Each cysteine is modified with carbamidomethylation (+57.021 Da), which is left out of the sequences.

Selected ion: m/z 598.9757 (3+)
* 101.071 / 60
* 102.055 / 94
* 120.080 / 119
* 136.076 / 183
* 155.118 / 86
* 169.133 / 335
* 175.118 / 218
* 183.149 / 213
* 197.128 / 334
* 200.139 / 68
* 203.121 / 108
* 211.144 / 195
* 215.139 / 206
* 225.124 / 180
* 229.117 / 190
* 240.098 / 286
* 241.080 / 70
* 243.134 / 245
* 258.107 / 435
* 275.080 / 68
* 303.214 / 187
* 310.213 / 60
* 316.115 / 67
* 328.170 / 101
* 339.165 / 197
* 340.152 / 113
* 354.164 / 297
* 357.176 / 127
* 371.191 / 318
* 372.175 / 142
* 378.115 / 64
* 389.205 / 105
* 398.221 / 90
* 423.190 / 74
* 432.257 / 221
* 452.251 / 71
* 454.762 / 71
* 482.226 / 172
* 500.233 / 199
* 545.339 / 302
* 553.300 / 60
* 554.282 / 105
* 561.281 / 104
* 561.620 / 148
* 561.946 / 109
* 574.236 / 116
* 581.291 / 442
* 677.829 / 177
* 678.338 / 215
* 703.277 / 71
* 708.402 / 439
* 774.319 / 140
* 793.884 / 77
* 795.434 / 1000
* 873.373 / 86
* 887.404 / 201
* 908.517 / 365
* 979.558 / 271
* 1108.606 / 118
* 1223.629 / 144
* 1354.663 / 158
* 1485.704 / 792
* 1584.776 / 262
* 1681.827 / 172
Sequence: LPVMMDEALSYLEKR
Match probability: 99%
Next best: none found
Calculated mass: 1793.9056 Da; Precursor mass error: -0.2 ppm; Matched intensity: 64%; Bond coverage: 14 of 14; Stretches of unproven order: none
Peak annotations:
* 101.071 / 60 "?"
* 102.055 / 94 "E immonium"
* 120.080 / 119 "?"
* 136.076 / 183 "Y immonium"
* 155.118 / 86 "?"
* 169.133 / 335 "PV-CO internal"
* 175.118 / 218 "y1"
* 183.149 / 213 "a2"
* 197.128 / 334 "PV internal"
* 200.139 / 68 "?"
* 203.121 / 108 "?"
* 211.144 / 195 "b2"
* 215.139 / 206 "LE-CO internal"
* 225.124 / 180 "LE-H2O internal"
* 229.117 / 190 "?"
* 240.098 / 286 "?"
* 241.080 / 70 "?"
* 243.134 / 245 "LE internal"
* 258.107 / 435 "?"
* 275.080 / 68 "?"
* 303.214 / 187 "y2"
* 310.213 / 60 "b3"
* 316.115 / 67 "DEA internal"
* 328.170 / 101 "PVM internal"
* 339.165 / 197 "?"
* 340.152 / 113 "?"
* 354.164 / 297 "?"
* 357.176 / 127 "?"
* 371.191 / 318 "?"
* 372.175 / 142 "?"
* 378.115 / 64 "MMD internal"
* 389.205 / 105 "?"
* 398.221 / 90 "y6²⁺"
* 423.190 / 74 "?"
* 432.257 / 221 "y3"
* 452.251 / 71 "?"
* 454.762 / 71 "y7²⁺"
* 482.226 / 172 "?"
* 500.233 / 199 "?"
* 545.339 / 302 "y4"
* 553.300 / 60 "?"
* 554.282 / 105 "b5-H2O"
* 561.281 / 104 "y14³⁺"
* 561.620 / 148 "y14³⁺ 13C"
* 561.946 / 109 "?"
* 574.236 / 116 "PVMMD internal"
* 581.291 / 442 "?"
* 677.829 / 177 "y11²⁺"
* 678.338 / 215 "?"
* 703.277 / 71 "PVMMDE internal"
* 708.402 / 439 "y5"
* 774.319 / 140 "?"
* 793.884 / 77 "?"
* 795.434 / 1000 "y6"
* 873.373 / 86 "?"
* 887.404 / 201 "b8"
* 908.517 / 365 "y7"
* 979.558 / 271 "y8"
* 1108.606 / 118 "y9"
* 1223.629 / 144 "y10"
* 1354.663 / 158 "y11"
* 1485.704 / 792 "y12"
* 1584.776 / 262 "y13"
* 1681.827 / 172 "y14"

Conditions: Conditions of this sample: material: cells. Protease: trypsin. For these measurements the instrument was Orbitrap Fusion Lumos.